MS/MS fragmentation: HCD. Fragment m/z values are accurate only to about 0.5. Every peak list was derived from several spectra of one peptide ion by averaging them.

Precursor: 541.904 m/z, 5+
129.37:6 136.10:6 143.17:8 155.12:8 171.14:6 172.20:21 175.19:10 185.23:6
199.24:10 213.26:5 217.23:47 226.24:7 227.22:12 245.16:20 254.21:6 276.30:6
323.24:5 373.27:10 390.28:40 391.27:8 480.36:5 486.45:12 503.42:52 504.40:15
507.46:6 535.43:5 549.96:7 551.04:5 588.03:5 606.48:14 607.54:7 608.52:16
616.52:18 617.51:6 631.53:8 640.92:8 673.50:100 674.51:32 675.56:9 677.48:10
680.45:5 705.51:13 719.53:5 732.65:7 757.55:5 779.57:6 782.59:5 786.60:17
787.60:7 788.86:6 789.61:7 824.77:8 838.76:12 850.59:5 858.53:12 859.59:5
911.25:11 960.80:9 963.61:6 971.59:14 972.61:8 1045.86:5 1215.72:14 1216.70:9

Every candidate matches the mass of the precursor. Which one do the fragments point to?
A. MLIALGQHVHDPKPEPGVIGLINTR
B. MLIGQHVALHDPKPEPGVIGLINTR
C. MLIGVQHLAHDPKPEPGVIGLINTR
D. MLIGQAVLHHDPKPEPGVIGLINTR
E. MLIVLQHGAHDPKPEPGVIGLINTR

MLIGQHVALHDPKPEPGVIGLINTR, labeled B.

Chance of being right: 99%
Fragment matches:
- y1, 175.19
- a2, 217.23
- b2-H2O, 227.22
- b2, 245.16
- y2, 276.30
- y3-NH3, 373.27
- y3, 390.28
- y3 iso1, 391.27
- y4, 503.42
- y4 iso1, 504.40
- b11++, 608.52
- y5, 616.52
- y5 iso1, 617.51
- b18+++, 640.92
- y6, 673.50
- y6 iso1, 674.51
- b6, 680.45
- b7, 779.57
- y7, 786.60
- y7 iso1, 787.60
- b8, 850.59
- b17++, 911.25
- b18++, 960.80
- b9, 963.61
- b20++, 1045.86
- b11, 1215.72
- b11 iso1, 1216.70